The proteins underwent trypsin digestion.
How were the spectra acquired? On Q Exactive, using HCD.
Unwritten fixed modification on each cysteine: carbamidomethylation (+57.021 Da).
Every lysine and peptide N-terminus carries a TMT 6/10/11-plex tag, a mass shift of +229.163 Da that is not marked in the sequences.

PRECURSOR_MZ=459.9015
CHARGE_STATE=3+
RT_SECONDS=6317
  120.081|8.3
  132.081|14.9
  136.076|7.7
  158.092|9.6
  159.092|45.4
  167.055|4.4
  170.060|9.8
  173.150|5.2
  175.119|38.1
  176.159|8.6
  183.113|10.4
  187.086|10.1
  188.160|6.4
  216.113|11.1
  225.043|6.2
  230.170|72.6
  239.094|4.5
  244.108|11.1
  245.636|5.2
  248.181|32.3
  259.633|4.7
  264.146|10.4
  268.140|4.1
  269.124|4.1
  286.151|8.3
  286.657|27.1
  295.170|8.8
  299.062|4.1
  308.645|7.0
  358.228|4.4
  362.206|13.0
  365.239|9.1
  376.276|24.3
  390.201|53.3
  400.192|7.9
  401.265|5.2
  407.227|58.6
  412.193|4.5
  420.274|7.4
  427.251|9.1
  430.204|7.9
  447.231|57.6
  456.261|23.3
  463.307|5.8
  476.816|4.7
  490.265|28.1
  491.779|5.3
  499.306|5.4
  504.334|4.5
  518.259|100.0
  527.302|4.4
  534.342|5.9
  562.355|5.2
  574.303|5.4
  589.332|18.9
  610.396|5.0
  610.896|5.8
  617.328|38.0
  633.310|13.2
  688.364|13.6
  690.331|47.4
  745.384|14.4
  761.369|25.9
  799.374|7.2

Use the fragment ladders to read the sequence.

The precursor m/z of 459.9015 at charge 3+ translates to a neutral mass of 1376.683 Da.

y series read C-terminus first; origin at water plus a proton (19.018):
y1 175.119: +156.101 = R
y? 447.231: +272.112 = a gap of unknown composition
y? 633.310: +186.079 = W
y? 690.331: +57.021 = G
y? 761.369: +71.038 = A
From the final y ion to the full peptide (MH+): 616.32 = a gap of unknown composition

b series, reading in from the N-terminus, initial value a proton (1.007):
b1 390.201: +389.194 = C(+57.02) with the terminal +229.16
b2 518.259: +128.058 = Q
b3 617.328: +99.069 = V
b4 688.364: +71.036 = A
b5 745.384: +57.020 = G

Putting the steps together: CQVAGW<272.112>R. This is not a full sequence.

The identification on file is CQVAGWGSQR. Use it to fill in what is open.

272.112 = GSQ (calculated 272.112)
Whole peptide: calculated 1376.682 Da, measured 1376.683.

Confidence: 99%
Ion assignments:
| m/z | ion |
|---|---|
| 158.092 | y1-NH3 |
| 159.092 | Imm-W |
| 175.119 | y1 |
| 216.113 | internal GW-CO |
| 230.170 | cleaved tag |
| 244.108 | internal GW |
| 286.151 | y2-NH3 |
| 308.645 | y5-NH3²⁺ |
| 362.206 | a1 |
| 390.201 | b1 |
| 430.204 | y4-NH3 |
| 447.231 | y4 |
| 490.265 | a2 |
| 518.259 | b2 |
| 589.332 | a3 |
| 617.328 | b3 |
| 633.310 | y5 |
| 688.364 | b4 |
| 690.331 | y6 |
| 745.384 | b5 |
| 761.369 | y7 |